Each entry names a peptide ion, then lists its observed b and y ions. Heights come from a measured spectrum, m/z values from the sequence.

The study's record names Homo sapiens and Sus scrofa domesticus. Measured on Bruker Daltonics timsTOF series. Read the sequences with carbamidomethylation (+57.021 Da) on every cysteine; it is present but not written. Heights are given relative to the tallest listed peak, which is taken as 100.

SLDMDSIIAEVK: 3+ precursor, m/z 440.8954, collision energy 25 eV
316.150:21 [b3]
446.261:17 [y4]
559.345:100 [y5]
562.218:16 [b5]
649.250:11 [b6]
672.429:17 [y6]
759.461:12 [y7]
874.488:23 [y8]

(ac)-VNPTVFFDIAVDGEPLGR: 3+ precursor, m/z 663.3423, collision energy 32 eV
442.277:43 [y4]
454.230:33 [b4]
553.298:51 [b5]
628.341:34 [y6]
700.366:30 [b6]
743.368:100 [y7]
842.437:86 [y8]
866.949:54 [y16++]
913.474:56 [y9]
1026.558:36 [y10]

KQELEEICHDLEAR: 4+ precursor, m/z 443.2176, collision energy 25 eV
246.156:90 [y2]
370.688:80 [y6++]
375.199:44 [y3]
450.703:100 [y7++]
488.283:72 [y4]
499.287:55 [b4]
507.245:43 [y8++]
603.310:86 [y5]
628.330:35 [b5]
636.288:19 [y10++]
740.369:57 [y6]
757.373:52 [b6]
900.399:70 [y7]

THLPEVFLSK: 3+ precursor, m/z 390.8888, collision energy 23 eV
234.145:46 [y2]
239.114:31 [b2]
247.652:44 [y4++]
347.229:47 [y3]
352.198:76 [b3]
449.251:24 [b4]
494.297:100 [y4]
578.293:36 [b5]
593.366:72 [y5]
677.362:67 [b6]
824.430:9 [b7]

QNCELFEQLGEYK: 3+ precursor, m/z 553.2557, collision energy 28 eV
243.109:13 [b2]
305.166:3 [y5++]
310.176:32 [y2]
403.139:14 [b3]
433.716:9 [y7++]
439.219:8 [y3]
496.240:100 [y4]
507.251:9 [y8++]
532.182:50 [b4]
563.793:10 [y9++]
609.324:93 [y5]
645.266:61 [b5]
737.383:57 [y6]
765.351:8 [y12++]
792.334:23 [b6]
866.425:37 [y7]
921.377:9 [b7]
1013.494:17 [y8]
1049.436:5 [b8]
1126.578:5 [y9]

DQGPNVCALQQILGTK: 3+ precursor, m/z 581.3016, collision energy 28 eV
301.114:38 [b3]
305.182:28 [y3]
330.208:32 [y6++]
418.266:100 [y4]
512.210:32 [b5]
531.350:47 [y5]
611.278:30 [b6]
659.409:43 [y6]
749.906:42 [y14++]
771.309:25 [b7]
787.467:13 [y7]
842.346:36 [b8]
900.551:28 [y8]
955.430:25 [b9]
971.588:12 [y9]
1131.619:12 [y10]

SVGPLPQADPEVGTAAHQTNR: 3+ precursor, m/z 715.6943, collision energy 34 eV
640.821:90 [y12++]
655.327:56 [y5]
797.401:51 [y7]
846.408:100 [y16++]
902.950:87 [y17++]
1054.539:11 [y10]

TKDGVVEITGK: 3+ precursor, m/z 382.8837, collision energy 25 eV
230.150:36 [b2]
305.182:70 [y3]
345.177:35 [b3]
402.198:60 [b4]
418.266:60 [y4]
501.267:64 [b5]
547.309:36 [y5]
600.335:42 [b6]
646.377:32 [y6]
729.378:100 [b7]

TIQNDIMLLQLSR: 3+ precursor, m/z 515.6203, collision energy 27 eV
262.151:28 [y2]
343.198:28 [b3]
375.235:39 [y3]
503.294:52 [y4]
572.267:37 [b5]
616.378:60 [y5]
685.352:45 [b6]
722.403:6 [y12++]
729.462:100 [y6]
816.392:35 [b7]
860.502:43 [y7]
929.476:27 [b8]
973.586:30 [y8]

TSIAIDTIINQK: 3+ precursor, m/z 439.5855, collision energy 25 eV
275.171:51 [y2]
302.171:70 [b3]
373.208:78 [b4]
486.292:40 [b5]
502.298:100 [y4]
508.293:68 [y9++]
601.319:32 [b6]
615.382:7 [y5]
702.367:49 [b7]
716.430:31 [y6]
944.541:49 [y8]
1015.578:40 [y9]

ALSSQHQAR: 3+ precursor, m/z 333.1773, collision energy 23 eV
246.156:50 [y2]
363.686:19 [y6++]
374.215:100 [y3]
407.202:33 [y7++]
463.744:12 [y8++]
511.274:60 [y4]
639.332:32 [y5]
726.364:15 [y6]
813.396:19 [y7]

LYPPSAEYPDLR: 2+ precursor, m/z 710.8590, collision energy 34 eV
277.155:92 [b2]
288.203:67 [y2]
374.207:45 [b3]
500.283:13 [y4]
663.346:58 [y5]
792.389:30 [y6]
863.426:100 [y7]
950.458:22 [y8]
1047.510:95 [y9]
1144.563:42 [y10]

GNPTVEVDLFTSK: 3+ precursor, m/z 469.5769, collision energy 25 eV
234.145:87 [y2]
335.193:85 [y3]
370.172:94 [b4]
469.241:56 [b5]
482.261:72 [y4]
595.345:100 [y5]
598.283:59 [b6]
618.330:62 [y11++]
697.352:55 [b7]
710.372:66 [y6]
809.440:76 [y7]
938.483:63 [y8]
1037.551:26 [y9]

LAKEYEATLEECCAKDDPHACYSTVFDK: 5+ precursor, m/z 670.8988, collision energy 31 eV
409.208:32 [y3]
442.266:23 [b4]
453.732:43 [b8++]
605.329:41 [b5]
614.277:35 [y10++]
662.803:100 [y11++]
696.356:28 [y6]
720.317:8 [y12++]
734.372:19 [b6]
805.409:23 [b7]
841.878:21 [y14++]
859.420:22 [y7]
877.396:11 [y15++]
906.457:30 [b8]
957.411:42 [y16++]
1019.450:8 [y8]
1090.487:38 [y9]
1166.469:26 [y19++]
1324.599:8 [y11]